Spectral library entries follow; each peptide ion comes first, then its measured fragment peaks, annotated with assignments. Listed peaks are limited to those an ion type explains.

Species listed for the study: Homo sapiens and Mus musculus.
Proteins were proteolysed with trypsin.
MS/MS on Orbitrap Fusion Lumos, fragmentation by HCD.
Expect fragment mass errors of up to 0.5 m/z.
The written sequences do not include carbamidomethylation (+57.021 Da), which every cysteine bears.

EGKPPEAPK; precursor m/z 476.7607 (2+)
x 147.3, relInt 43, label y1; x 159.1, relInt 100, label a2; x 244.4, relInt 42, label y2; x 315.4, relInt 44, label y3 or b3; x 467.7, relInt 60, label prec-H2O^2; x 638.4, relInt 47, label y6 or b6; x 709.4, relInt 78, label b7; x 766.5, relInt 70, label y7
Match confidence: 95%